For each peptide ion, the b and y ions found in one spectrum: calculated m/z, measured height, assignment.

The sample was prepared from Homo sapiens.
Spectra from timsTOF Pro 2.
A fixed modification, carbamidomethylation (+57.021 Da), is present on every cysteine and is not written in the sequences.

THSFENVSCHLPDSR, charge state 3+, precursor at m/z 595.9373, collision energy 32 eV
239.114: 59 [b2+], 262.151: 43 [y2+], 326.146: 38 [b3+], 358.654: 49 [b6++], 362.690: 83 [y6++],
377.178: 50 [y3+], 442.706: 87 [y7++], 473.214: 46 [b4+], 474.231: 100 [y4+], 486.222: 28 [y8++],
531.719: 53 [b9++], 535.756: 48 [y9++], 587.315: 27 [y5+], 592.777: 34 [y10++], 600.249: 72 [b10++],
602.257: 36 [b5+], 656.791: 37 [b11++], 657.299: 35 [y11++], 705.317: 21 [b12++], 716.300: 36 [b6+],
724.374: 45 [y6+], 730.833: 28 [y12++], 762.830: 61 [b13++], 774.349: 50 [y13++], 815.368: 28 [b7+],
842.878: 40 [y14++], 884.404: 30 [y7+], 902.400: 13 [b8+], 971.436: 23 [y8+], 1062.431: 32 [b9+],
1184.548: 15 [y10+]

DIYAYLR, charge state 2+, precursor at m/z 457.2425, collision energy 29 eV
288.203: 20 [y2+], 451.266: 23 [y3+], 522.303: 76 [y4+], 685.367: 100 [y5+], 798.451: 25 [y6+]

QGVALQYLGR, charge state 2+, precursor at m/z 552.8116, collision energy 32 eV
285.156: 54 [b3+], 345.224: 30 [y3+], 508.288: 70 [y4+], 636.346: 100 [y5+], 749.430: 63 [y6+],
820.468: 47 [y7+], 919.536: 28 [y8+], 976.557: 25 [y9+]

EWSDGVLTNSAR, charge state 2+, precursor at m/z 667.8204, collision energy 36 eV
447.231: 37 [y4+], 518.188: 53 [b4+], 548.279: 85 [y5+], 661.363: 100 [y6+], 674.278: 36 [b6+],
760.431: 42 [y7+], 817.453: 38 [y8+], 932.480: 39 [y9+], 1019.512: 72 [y10+]